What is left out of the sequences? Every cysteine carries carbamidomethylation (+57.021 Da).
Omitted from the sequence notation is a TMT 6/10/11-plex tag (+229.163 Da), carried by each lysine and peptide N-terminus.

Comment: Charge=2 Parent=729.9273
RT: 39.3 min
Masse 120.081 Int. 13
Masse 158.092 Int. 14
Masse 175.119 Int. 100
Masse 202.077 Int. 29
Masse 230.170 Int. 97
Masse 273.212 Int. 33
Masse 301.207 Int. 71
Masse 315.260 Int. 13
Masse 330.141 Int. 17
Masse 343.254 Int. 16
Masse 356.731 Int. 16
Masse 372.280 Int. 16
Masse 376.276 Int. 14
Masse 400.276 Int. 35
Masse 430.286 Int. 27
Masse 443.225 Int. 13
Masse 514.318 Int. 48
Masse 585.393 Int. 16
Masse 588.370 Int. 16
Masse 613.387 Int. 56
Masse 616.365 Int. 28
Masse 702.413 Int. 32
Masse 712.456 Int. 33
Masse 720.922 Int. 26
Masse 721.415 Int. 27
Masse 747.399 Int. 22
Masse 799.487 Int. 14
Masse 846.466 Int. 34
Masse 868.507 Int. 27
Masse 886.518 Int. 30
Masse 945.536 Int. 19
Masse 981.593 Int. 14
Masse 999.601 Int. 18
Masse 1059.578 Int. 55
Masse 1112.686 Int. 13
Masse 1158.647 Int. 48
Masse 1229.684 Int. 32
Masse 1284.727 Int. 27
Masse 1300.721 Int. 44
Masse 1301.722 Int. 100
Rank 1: AVNVVSSLLGDR
Match probability: 0.99
Mods: only the fixed ones
Elemental formula: C60[13C]4H112N17[15N]O20
Calculated monoisotopic mass: 1457.8405 Da
Precursor error: -0.3 ppm
Matched intensity: 71%
Cleavages seen: 10 of 11
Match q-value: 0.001
Residues the ladder does not order: G10-D11
Labelled peaks:
- 175.119: y(1)
- 230.170: tag ion
- 301.207: b(1)
- 613.387: b(4)
- 1059.578: y(10)
- 1158.647: y(11)
- 514.318: b(3)
- 400.276: b(2)
- 846.466: y(8)
- 712.456: b(5)
- 273.212: a(1)
- 886.518: b(7)
- 868.507: b(7)-H2O
- 721.415: prec-NH3^2
- 1284.727: b(11)
- 720.922: prec-H2O^2
- 747.399: y(7)
- 945.536: y(9)
- 999.601: b(8)
- 330.141: y(3)-NH3
- 585.393: a(4)
- 372.280: a(2)
- 799.487: b(6)
- 981.593: b(8)-H2O
- 158.092: y(1)-NH3
- 1112.686: b(9)
- 443.225: y(4)-NH3

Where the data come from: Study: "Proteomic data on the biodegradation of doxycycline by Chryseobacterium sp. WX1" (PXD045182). Sample species: Chryseobacterium sp. P567. The sample: strain: WX1; material: cells; time: 24 h; medium: doxycycline degradation medium. Peptides were generated by digestion with trypsin. Note that the data were acquired on Orbitrap Exploris 480 with HCD fragmentation.